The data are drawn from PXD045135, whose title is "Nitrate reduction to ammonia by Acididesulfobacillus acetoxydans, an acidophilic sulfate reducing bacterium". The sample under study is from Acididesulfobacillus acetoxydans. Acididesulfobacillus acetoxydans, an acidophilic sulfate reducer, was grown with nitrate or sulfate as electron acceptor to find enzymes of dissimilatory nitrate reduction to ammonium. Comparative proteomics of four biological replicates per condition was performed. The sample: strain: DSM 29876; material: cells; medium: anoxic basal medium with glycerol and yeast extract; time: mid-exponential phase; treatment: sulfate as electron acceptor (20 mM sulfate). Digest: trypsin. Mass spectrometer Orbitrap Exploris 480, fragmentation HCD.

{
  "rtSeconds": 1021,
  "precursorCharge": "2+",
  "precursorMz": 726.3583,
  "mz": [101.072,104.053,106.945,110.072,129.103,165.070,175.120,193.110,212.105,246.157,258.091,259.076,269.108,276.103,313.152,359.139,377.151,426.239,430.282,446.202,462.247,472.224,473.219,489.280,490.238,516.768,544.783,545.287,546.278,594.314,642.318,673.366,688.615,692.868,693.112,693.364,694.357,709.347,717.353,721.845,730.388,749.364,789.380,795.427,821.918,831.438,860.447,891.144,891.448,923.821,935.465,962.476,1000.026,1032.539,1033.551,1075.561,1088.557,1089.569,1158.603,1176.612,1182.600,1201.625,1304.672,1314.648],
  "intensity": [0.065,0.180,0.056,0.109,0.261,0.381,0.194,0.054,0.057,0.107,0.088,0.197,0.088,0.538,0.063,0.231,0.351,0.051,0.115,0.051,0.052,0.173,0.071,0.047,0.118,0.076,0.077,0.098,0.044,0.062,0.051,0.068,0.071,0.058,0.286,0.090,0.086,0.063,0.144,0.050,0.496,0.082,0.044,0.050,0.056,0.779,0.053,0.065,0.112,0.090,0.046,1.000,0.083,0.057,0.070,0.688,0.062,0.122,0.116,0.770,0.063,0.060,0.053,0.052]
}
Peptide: M[+15.9949]QTLMTGNEAIAR
Match probability: 99%
Monoisotopic mass: 1450.6908 Da
Matched intensity: 67%
Bond coverage: 10 of 12
Protein: Indolepyruvate oxidoreductase subunit IorA (DEACI_1777, A0A8S0WN83)
Peak identities:
101.072 immonium Q
104.053 immonium M
175.120 y1
212.105 b2-CH4SO
246.157 y2
258.091 b2-H2O
259.076 b2-NH3
276.103 b2
313.152 b3-CH4SO
359.139 b3-H2O
377.151 b3
426.239 b4-CH4SO
430.282 y4
472.224 b4-H2O
490.238 b4
673.366 y6
694.357 p-CH4SO²⁺
717.353 p-H2O²⁺
730.388 y7
831.438 y8
962.476 y9
1075.561 y10
1158.603 y11-H2O
1176.612 y11
1304.672 y12